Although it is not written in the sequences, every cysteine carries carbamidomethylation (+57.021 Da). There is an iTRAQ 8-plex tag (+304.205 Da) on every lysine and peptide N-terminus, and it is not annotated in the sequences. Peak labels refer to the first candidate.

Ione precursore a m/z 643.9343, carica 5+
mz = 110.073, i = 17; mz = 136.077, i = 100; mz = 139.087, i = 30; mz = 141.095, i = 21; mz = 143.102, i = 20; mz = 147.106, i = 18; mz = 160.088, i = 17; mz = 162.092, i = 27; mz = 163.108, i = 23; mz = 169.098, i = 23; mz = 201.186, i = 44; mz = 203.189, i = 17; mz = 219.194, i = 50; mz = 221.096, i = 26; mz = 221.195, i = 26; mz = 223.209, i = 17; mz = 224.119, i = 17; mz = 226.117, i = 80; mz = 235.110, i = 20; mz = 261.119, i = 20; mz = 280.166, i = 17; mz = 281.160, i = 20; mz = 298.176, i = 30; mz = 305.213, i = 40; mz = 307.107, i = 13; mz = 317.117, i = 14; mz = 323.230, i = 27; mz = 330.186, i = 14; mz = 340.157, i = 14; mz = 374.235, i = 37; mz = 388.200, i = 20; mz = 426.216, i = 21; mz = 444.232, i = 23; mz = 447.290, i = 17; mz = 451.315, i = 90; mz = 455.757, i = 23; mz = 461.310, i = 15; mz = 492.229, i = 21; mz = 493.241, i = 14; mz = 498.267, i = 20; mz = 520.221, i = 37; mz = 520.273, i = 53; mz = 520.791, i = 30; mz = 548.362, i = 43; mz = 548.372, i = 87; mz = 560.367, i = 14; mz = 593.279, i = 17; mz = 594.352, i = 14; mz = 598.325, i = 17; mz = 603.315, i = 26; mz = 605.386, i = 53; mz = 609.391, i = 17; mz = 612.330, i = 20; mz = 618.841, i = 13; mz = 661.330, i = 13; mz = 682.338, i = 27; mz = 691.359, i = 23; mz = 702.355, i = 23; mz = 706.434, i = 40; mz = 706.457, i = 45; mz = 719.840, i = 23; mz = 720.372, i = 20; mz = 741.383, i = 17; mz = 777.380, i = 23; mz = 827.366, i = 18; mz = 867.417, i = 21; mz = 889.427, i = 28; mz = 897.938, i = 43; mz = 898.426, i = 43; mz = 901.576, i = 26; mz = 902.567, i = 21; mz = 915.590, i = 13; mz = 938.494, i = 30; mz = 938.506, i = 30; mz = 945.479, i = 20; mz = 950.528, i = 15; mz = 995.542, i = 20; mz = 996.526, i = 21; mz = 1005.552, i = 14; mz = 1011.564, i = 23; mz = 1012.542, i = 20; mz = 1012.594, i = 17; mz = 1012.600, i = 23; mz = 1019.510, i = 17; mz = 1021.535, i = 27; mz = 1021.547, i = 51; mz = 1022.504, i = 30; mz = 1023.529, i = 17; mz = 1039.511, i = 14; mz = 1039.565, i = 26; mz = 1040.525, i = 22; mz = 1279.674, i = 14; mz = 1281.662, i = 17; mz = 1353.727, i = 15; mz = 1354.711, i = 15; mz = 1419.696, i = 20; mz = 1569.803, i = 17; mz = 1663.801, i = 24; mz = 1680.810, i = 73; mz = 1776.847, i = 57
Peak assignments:
451.315 y1
548.372 y2
605.386 y3
706.434 y4
902.567 y6
1040.525 y18²⁺
461.310 b1
938.494 b5
1039.565 b6
520.273 b6²⁺
612.330 b8²⁺
691.359 b10²⁺
1680.810 b13
897.938 b14²⁺
618.841 y9-NH3²⁺
1021.535 b6-H2O
1022.504 b6-NH3
603.315 b8-H2O²⁺
682.338 b10-H2O²⁺
1663.801 b13-NH3
1776.847 b14-H2O
889.427 b14-NH3²⁺
226.117 internal PAG
280.166 internal PVT-H2O
298.176 internal PVT
520.221 internal PAGMY
136.077 Y immonium
305.213 intact tag
Rank 1: REQGYTPSGTGNQNPAGMYPVTGPK
P(correct): 99%
Chemical formula: C125[13C]14H219N39[15N]2O44S | Theoretical neutral mass: 3214.6291 Da | Precursor error: +1.9 ppm | Bonds covered: 13 of 24 | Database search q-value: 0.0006 | Species: Felis catus | Precursor neutral mass: 3214.635 Da | Order taken from the database: E2-Y5, G9-T10, G11-Q13, P15-Y19, P20-V21

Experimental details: Organism(s): Felis catus. Sample details: time: 7 days post-infection. Digestion protease: trypsin. MS instrument: TripleTOF 5600.